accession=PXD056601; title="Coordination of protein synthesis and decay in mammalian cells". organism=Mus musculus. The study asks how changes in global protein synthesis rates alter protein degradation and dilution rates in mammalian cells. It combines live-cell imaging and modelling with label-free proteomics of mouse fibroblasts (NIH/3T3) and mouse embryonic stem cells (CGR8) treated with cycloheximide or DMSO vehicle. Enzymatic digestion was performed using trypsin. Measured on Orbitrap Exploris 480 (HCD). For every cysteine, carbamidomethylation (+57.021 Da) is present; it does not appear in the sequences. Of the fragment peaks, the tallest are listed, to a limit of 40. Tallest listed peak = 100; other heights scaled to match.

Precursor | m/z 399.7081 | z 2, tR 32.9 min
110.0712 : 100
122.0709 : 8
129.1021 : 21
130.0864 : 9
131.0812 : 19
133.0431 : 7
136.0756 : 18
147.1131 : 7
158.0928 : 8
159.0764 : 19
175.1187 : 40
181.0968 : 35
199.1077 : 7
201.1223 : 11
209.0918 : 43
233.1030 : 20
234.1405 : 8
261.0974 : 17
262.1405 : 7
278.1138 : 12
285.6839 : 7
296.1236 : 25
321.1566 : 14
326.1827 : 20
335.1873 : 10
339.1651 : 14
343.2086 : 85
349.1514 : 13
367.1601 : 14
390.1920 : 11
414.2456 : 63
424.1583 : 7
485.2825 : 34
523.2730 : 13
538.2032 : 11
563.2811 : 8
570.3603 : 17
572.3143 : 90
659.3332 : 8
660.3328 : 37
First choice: EPSAAPAR (very high, 99%)
Modifications: none; Mass error: -1.9 ppm; Intensity explained: 52%; Cleavages seen: 6 of 7; Protein's organism: Mus musculus; Neutral mass: 797.402 Da
Peak annotations:
- 175.1187: y(1)
- 343.2086: y(3)
- 414.2456: y(4)
- 485.2825: y(5)
- 572.3143: y(6)
- 335.1873: y(7)++
- 158.0928: y(1)-NH3
- 326.1827: y(3)-NH3
- 209.0918: b(2)-H2O
- 296.1236: b(3)-H2O
- 367.1601: b(4)-H2O
- 199.1077: a(2)
- 131.0812: int. SA-CO
- 159.0764: int. SA